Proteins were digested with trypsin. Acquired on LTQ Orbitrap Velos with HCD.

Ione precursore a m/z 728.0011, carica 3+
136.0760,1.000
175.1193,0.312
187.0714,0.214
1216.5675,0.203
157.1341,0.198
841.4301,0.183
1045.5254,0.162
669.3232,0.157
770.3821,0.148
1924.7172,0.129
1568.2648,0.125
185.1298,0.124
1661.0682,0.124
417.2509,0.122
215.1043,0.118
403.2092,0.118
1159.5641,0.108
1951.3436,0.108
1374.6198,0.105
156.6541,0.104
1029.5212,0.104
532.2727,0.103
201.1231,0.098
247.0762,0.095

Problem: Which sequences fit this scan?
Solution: EGYVDMISAGNGFATHDIER (prob. 99%)

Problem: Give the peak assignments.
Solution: 136.08 [Imm-Y], 175.12 [y1], 187.07 [b2], 201.12 [IS internal], 215.10 [VD internal], 247.08 [DM internal], 417.25 [y3], 532.27 [y4], 669.32 [y5], 770.38 [y6], 841.43 [y7], 1045.53 [y9], 1159.56 [y10], 1216.57 [y11], 1374.62 [y13]

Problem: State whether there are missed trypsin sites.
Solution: The peptide contains none.

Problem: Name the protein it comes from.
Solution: Ornithine cyclodeaminase (FQA18_09495, A0A558GAT5), residues 229 to 248; it is shared, with other genes numbering 2.